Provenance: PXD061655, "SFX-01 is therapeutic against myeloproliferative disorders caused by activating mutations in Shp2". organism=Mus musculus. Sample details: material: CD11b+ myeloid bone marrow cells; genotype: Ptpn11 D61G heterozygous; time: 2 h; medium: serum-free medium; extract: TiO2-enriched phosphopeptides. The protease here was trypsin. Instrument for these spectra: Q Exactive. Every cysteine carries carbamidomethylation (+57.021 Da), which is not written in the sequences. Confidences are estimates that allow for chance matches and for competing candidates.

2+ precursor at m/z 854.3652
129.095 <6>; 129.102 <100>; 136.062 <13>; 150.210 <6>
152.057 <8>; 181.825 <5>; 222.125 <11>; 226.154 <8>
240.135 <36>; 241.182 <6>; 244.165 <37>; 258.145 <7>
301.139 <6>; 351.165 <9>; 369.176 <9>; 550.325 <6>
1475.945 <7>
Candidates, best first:
  KELMS[+79.9663]PS[+79.9663]PPAEHPK (0.60)
Interpreted peaks: [(129.102, "y1-H2O+"), (226.154, "y2-H2O+"), (240.135, "b2-H2O+"), (244.165, "y2+"), (258.145, "b2+")]